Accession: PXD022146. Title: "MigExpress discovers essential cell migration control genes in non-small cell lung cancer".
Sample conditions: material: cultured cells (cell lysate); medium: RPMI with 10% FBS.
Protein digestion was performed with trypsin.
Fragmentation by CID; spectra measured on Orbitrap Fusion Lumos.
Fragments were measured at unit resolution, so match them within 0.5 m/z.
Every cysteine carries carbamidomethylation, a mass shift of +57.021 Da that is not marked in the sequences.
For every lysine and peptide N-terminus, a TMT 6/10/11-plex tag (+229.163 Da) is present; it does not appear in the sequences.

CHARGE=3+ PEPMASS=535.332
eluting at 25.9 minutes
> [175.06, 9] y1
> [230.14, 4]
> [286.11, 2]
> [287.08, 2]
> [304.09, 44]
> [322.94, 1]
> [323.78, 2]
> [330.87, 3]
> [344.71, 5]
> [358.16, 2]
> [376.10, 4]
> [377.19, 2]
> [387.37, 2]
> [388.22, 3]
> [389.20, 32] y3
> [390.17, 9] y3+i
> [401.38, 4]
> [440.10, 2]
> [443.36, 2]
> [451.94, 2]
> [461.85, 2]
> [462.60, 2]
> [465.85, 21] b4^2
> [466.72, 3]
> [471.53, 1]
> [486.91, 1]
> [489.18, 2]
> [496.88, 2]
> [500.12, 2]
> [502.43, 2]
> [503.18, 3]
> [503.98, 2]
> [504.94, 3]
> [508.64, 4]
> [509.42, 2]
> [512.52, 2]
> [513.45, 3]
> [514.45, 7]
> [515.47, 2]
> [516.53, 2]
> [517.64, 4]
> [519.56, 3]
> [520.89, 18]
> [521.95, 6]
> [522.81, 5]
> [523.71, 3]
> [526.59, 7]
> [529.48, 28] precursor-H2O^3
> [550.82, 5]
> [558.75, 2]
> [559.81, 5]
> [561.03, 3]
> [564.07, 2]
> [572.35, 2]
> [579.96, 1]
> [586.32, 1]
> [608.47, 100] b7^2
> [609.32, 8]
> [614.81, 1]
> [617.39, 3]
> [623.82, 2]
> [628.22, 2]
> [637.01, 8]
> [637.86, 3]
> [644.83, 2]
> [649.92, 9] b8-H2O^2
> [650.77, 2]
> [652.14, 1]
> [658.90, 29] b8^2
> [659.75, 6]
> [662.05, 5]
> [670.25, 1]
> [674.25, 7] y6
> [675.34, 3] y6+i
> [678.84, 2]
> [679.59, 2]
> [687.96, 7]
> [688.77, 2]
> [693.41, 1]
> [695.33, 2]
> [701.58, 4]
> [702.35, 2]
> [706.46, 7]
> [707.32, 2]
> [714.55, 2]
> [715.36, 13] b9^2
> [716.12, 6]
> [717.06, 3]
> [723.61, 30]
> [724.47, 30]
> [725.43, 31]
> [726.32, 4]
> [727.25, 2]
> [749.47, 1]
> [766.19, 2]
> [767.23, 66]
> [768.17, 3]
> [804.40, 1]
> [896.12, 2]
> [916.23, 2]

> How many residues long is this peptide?
Its length is 10 residues.

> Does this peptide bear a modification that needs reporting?
Nope.

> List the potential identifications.
TKIEIGDTIR - 0.99